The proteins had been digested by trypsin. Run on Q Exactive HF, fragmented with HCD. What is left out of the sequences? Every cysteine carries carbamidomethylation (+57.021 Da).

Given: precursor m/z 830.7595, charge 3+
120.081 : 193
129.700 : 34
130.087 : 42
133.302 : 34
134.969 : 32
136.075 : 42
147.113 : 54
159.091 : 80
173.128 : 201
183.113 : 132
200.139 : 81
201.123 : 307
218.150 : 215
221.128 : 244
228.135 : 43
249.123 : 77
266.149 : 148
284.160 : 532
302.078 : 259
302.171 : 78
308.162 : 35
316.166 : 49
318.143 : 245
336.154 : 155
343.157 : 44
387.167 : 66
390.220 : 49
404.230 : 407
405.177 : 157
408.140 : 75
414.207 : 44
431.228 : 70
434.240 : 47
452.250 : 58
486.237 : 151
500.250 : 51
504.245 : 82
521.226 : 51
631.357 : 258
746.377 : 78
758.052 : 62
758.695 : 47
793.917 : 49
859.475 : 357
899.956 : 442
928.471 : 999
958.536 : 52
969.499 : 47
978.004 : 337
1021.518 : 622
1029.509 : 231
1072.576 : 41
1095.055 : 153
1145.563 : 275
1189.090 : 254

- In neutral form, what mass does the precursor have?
  2489.257 Da. Working: subtract the proton mass 1.00728 from the m/z, then multiply by 3.

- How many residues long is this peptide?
  Peptide length = 22 residues.

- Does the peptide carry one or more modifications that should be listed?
  No modification to report.

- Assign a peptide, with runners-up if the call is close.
  ISTFSVGPDREQTNVLDNIWAK
Posterior probability: 0.99

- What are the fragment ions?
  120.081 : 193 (Imm-F)
129.700 : 34 (?)
130.087 : 42 (y1-NH3)
133.302 : 34 (?)
134.969 : 32 (?)
136.075 : 42 (?)
147.113 : 54 (y1)
159.091 : 80 (Imm-W)
173.128 : 201 (a2)
183.113 : 132 (b2-H2O)
200.139 : 81 (y2-H2O)
201.123 : 307 (b2)
218.150 : 215 (y2)
221.128 : 244 (internal TF-CO)
228.135 : 43 (internal NI)
249.123 : 77 (internal TF)
266.149 : 148 (?)
284.160 : 532 (b3-H2O)
302.078 : 259 (?)
302.171 : 78 (b3)
308.162 : 35 (?)
316.166 : 49 (?)
318.143 : 245 (internal STF-H2O)
336.154 : 155 (internal STF)
343.157 : 44 (?)
387.167 : 66 (?)
390.220 : 49 (?)
404.230 : 407 (y3)
405.177 : 157 (?)
408.140 : 75 (?)
414.207 : 44 (internal REQ)
431.228 : 70 (b4-H2O)
434.240 : 47 (?)
452.250 : 58 (?)
486.237 : 151 (?)
500.250 : 51 (?)
504.245 : 82 (?)
521.226 : 51 (?)
631.357 : 258 (y5)
746.377 : 78 (y6)
758.052 : 62 (?)
758.695 : 47 (?)
793.917 : 49 (y13^2)
859.475 : 357 (y7)
899.956 : 442 (y15^2)
928.471 : 999 (y16^2)
958.536 : 52 (y8)
969.499 : 47 (?)
978.004 : 337 (y17^2)
1021.518 : 622 (y18^2)
1029.509 : 231 (?)
1072.576 : 41 (y9)
1095.055 : 153 (y19^2)
1145.563 : 275 (?)
1189.090 : 254 (y21^2)